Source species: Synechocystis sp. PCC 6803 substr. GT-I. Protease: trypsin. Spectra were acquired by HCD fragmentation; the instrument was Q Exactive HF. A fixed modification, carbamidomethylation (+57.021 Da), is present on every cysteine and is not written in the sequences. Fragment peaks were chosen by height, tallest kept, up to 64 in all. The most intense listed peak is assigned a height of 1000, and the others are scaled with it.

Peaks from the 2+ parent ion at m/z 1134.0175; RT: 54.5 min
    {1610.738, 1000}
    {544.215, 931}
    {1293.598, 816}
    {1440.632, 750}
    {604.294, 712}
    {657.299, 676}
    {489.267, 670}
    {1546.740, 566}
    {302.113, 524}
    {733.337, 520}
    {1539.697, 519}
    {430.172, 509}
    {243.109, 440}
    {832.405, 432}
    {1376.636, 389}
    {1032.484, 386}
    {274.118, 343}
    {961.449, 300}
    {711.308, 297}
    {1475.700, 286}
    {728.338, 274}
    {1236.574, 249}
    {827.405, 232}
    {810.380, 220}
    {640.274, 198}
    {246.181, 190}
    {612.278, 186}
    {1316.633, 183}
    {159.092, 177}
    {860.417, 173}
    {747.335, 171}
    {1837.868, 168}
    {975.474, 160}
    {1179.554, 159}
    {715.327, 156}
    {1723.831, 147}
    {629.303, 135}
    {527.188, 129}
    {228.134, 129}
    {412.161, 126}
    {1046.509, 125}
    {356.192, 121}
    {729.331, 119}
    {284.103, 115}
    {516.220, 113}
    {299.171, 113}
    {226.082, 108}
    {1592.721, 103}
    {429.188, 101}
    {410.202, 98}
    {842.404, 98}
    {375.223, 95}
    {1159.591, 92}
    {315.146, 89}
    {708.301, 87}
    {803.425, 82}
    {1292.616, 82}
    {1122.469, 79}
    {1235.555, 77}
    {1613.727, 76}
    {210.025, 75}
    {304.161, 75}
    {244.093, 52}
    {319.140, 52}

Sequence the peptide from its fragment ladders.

Precursor (2+) at m/z 1134.0175: neutral mass 2266.020 Da.

Reading the y ions from the C-terminus, with water plus a proton (19.018) as the start:
y2 246.181: +227.163 = a gap (could be K + V, in either order)
y3 375.223: +129.042 = E
y4 489.267: +114.044 = N
y5 604.294: +115.027 = a gap consistent with D
y6 733.337: +129.043 = E
y7 832.405: +99.068 = V
y8 961.449: +129.044 = E
y9 1032.484: +71.035 = A
y10 1179.554: +147.070 = F
y11 1236.574: +57.020 = G
y12 1293.598: +57.024 = G
y13 1440.632: +147.034 = M(+15.99)
y14 1539.697: +99.065 = V
y15 1610.738: +71.041 = A
y16 1723.831: +113.093 = L/I
y17 1837.868: +114.037 = N
From the last y ion to the whole peptide (MH+): 429.16 = unidentified residues

b ladder (N-terminus first), start = proton (1.007):
b2 302.113: +301.106 = a gap (could be D + W, in either order)
b3 430.172: +128.059 = Q
b4 544.215: +114.043 = N
b5 657.299: +113.084 = L/I
b6 728.338: +71.039 = A
b7 827.405: +99.067 = V
b ion 1235.555: +408.150 = unidentified residues

The steps fix [301.106 Da]QNLAVM[Oxidation]GGFAEVE[115.027 Da]NE[227.163 Da], where a mass stands for residues that they leave open. L is written for L/I.

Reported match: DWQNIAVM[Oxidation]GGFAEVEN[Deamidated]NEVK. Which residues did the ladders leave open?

301.106 Da is DW, whose residues add up to 301.106.
115.027 Da is N[Deamidated], whose residues add up to 115.027.
227.163 Da is VK, whose residues add up to 227.163.
The peptide's calculated mass is 2266.021 Da.

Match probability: 95%
Matched peaks: 1610.738 [y15], 544.215 [b4], 1293.598 [y12], 1440.632 [y13], 604.294 [y5], 657.299 [b5], 489.267 [y4], 1546.740 [y15-CH4SO], 302.113 [b2], 733.337 [y6], 1539.697 [y14], 430.172 [b3], 243.109 [int QN], 832.405 [y7], 1376.636 [y13-CH4SO], 1032.484 [y9], 274.118 [a2], 961.449 [y8], 711.308 [b6-NH3], 1475.700 [y14-CH4SO], 728.338 [b6], 1236.574 [y11], 827.405 [b7], 810.380 [b7-NH3], 640.274 [b5-NH3], 246.181 [y2], 159.092 [imm(W)], 1837.868 [y17], 1179.554 [y10], 715.327 [y6-H2O], 1723.831 [y16], 629.303 [a5], 527.188 [b4-NH3], 228.134 [int NI], 412.161 [b3-H2O], 356.192 [int QNI], 284.103 [b2-H2O], 516.220 [a4], 299.171 [int NIA], 226.082 [int NE-H2O], 1592.721 [y15-H2O], 429.188 [int WQN], 375.223 [y3], 315.146 [int WQ], 1235.555 [b11], 244.093 [int NE]